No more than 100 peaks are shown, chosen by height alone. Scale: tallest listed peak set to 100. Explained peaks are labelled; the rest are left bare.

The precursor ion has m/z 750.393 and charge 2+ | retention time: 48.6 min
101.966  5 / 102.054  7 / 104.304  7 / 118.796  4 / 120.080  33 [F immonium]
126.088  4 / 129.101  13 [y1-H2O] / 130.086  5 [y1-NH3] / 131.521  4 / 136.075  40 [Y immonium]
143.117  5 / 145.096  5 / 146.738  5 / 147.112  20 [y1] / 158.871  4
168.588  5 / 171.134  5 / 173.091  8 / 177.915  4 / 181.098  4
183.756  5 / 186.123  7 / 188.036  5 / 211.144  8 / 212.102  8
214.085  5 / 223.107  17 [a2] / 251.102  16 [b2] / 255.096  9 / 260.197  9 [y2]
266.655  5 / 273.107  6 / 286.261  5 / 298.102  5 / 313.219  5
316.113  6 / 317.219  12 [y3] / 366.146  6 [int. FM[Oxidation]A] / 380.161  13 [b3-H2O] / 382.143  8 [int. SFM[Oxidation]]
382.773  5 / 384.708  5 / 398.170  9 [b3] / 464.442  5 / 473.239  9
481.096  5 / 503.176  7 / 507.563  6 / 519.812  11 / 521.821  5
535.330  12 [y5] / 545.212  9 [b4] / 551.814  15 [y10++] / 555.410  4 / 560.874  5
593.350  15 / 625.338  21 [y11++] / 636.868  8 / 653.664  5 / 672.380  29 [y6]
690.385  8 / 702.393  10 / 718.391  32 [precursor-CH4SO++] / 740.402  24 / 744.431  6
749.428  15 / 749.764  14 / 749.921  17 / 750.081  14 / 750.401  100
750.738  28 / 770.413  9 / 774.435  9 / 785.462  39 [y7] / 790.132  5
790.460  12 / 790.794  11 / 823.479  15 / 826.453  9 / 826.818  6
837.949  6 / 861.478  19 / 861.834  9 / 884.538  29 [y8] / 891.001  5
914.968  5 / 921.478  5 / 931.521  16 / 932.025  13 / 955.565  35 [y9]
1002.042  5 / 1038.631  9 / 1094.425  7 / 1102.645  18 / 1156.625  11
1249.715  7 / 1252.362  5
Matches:
1. YSFM[Oxidation]AVIHFAGLK | 0.99
Chemical formula: C72H106N16O17S
Calculated monoisotopic mass: 1498.7643 Da
Matched intensity: 37%
Bonds covered: 10 of 12
Precursor neutral mass: 1498.771 Da

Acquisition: Taxon: Homo sapiens. Proteins were cut into peptides with trypsin. Fragmentation | HCD.